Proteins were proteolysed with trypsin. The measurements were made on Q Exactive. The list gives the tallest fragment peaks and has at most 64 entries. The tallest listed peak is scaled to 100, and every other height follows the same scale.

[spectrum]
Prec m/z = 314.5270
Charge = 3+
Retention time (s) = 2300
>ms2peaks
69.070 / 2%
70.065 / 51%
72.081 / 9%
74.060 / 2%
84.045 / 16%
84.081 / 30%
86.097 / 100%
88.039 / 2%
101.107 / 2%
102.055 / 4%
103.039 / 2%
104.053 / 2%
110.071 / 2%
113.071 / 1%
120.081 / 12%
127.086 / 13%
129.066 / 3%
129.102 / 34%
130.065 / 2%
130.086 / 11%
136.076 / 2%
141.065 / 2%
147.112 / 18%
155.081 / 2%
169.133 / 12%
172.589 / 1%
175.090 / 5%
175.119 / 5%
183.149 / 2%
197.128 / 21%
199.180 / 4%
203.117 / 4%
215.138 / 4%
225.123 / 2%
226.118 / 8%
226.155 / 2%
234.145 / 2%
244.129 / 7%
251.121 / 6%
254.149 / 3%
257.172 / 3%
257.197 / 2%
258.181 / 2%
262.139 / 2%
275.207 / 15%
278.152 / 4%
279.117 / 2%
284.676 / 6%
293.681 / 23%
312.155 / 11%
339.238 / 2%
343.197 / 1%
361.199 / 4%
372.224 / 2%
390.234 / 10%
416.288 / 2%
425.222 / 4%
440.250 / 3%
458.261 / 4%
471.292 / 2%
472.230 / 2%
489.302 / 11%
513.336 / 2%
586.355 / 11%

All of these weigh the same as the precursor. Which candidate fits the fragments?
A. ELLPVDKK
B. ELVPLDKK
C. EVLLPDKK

Best fit: A
Matched b and y ions stand at 7 for A, 4 for B and 4 for C.

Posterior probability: 99%
Fragment assignments: y1 at 147.112, y1(2+) at 74.060, y2 at 275.207, y3 at 390.234, y4 at 489.302, y5 at 586.355, y5(2+) at 293.681, y1-H2O at 129.102, y1-NH3 at 130.086, y2-H2O at 257.197, y2-NH3 at 258.181, y3-H2O at 372.224, y4-H2O at 471.292, y5-H2O(2+) at 284.676, b2-H2O at 225.123, a1 at 102.055, a2 at 215.138, int PV-CO at 169.133, int PV at 197.128, int DK at 244.129, int PVD at 312.155, int VDK at 343.197, int PVDK at 440.250, imm P at 70.065, imm V at 72.081, imm E-H2O at 84.045, imm K-NH3 at 84.081, imm L/I at 86.097, imm D at 88.039, imm K at 101.107